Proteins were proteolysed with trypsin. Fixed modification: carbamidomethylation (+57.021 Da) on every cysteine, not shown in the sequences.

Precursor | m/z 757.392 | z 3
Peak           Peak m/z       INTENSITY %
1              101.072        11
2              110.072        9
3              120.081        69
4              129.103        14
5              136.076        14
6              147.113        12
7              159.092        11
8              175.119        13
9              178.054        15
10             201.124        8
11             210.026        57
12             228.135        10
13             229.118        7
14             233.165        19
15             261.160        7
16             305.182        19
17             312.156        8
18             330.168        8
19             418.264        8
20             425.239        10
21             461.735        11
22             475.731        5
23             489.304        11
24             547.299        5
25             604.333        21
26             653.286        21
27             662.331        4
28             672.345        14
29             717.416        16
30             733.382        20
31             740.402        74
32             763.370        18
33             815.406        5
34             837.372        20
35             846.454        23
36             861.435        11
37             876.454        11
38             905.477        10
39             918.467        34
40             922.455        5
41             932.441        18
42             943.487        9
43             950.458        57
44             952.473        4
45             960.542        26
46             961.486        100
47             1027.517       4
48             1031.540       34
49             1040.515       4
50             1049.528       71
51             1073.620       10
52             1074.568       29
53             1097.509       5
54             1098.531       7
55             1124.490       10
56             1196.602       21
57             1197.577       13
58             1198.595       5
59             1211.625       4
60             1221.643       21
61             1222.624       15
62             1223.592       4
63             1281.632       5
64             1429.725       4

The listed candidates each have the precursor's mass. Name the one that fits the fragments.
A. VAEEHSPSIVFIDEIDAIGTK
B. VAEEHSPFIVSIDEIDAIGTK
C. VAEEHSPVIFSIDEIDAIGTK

Answer: A
Compare the matched b and y ions: 16 for A, 11 for B and 11 for C.

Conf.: very high, 99%
Matched peaks: 110.072 immonium H, 120.081 immonium F, 129.103 y1-18, 147.113 y1, 201.124 y4-17^2, 229.118 internal ID, 233.165 internal FI-28, 261.160 internal FI, 305.182 y3, 418.264 y4, 475.731 b9^2, 489.304 y5, 604.333 y6, 653.286 b6, 717.416 y7, 837.372 b8, 846.454 y8, 932.441 b9-18, 943.487 y9-18, 950.458 b9, 961.486 y9, 1049.528 b10, 1074.568 y10, 1196.602 b11, 1221.643 y11